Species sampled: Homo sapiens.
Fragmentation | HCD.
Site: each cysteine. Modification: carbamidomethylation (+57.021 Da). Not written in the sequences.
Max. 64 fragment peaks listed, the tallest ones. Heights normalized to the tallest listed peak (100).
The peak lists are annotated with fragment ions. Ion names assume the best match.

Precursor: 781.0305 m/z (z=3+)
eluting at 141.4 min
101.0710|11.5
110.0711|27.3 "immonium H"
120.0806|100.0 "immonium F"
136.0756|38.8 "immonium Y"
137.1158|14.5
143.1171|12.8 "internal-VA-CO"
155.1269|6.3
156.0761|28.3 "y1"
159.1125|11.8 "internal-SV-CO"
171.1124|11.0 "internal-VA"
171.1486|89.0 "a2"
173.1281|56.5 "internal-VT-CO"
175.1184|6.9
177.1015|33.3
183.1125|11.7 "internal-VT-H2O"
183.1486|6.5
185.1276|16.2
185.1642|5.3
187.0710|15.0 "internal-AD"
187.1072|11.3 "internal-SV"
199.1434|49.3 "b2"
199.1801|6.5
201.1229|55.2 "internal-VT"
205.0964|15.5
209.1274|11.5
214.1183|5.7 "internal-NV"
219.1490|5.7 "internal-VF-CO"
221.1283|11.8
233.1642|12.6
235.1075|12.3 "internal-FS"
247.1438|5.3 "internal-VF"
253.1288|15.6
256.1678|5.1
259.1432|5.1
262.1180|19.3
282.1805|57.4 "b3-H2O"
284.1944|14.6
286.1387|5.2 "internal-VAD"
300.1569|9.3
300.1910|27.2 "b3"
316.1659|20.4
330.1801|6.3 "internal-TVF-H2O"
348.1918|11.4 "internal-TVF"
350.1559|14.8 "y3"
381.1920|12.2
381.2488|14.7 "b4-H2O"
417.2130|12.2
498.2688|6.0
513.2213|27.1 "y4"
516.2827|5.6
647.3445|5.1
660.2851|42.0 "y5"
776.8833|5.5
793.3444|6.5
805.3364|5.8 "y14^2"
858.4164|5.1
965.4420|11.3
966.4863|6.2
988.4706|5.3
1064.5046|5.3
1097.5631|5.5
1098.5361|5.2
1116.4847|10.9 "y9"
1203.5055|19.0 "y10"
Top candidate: VVTVFSVADGYSENNVFYGHH, 90%
Mods: none
Elemental formula: C107H149N27O33
Bond coverage: 9 of 20
From protein: WD repeat-containing protein 1 (WDR1, O75083)
Position in protein: 512-532
Species: Homo sapiens
Measured neutral mass: 2340.070 Da